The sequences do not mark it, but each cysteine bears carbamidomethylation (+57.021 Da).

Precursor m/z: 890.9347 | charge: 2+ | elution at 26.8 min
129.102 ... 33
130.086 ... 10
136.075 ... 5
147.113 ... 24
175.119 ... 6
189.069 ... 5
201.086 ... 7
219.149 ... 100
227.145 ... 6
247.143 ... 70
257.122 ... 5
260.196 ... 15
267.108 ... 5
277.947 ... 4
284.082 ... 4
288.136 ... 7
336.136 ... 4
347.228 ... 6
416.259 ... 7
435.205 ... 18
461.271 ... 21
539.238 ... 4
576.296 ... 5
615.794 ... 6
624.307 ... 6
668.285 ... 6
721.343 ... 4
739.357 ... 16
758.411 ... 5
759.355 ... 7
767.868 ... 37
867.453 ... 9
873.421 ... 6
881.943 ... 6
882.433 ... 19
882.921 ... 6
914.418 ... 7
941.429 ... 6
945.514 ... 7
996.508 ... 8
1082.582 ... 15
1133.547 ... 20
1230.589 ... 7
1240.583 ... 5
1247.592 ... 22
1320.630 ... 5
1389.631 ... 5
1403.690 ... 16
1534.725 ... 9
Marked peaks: 219.149 [a2] | 247.143 [b2] | 767.868 [y13(2+)] | 129.102 [y1-H2O] | 147.113 [y1] | 1247.592 [y10] | 461.271 [y4] | 1133.547 [y9] | 882.433 [precursor-NH3(2+)] | 435.205 [b4] | 739.357 [y6] | 1403.690 [y12] | 260.196 [y2] | 130.086 [y1-NH3] | 867.453 [y7] | 1534.725 [y13] | 996.508 [y8] | 914.418 [b8] | 288.136 [int. VMG] | 759.355 [y13-NH3(2+)] | 347.228 [y3] | 615.794 [y10-NH3(2+)] | 624.307 [y10(2+)] | 267.108 [int. HE] | 136.075 [immonium Y] | 189.069 [int. MG] | 576.296 [y5] | 721.343 [y6-H2O]
Rank 1: FVMGVNHEKYDNSLK, probability 0.99
Monoisotopic mass: 1779.8614 Da
Error: -3.7 ppm
Protein's organism: Homo sapiens
Precursor neutral mass: 1779.855 Da

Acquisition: Species sampled: Homo sapiens. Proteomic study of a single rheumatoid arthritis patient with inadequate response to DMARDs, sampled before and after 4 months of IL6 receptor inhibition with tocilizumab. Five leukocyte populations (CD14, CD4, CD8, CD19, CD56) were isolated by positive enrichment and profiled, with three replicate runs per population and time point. Sample conditions: clinical group: rheumatoid arthritis; material: CD14+ monocytes; treatment: tocilizumab; time: 4 months; method: LC-MS/MS Q Exactive. Fragmented using HCD.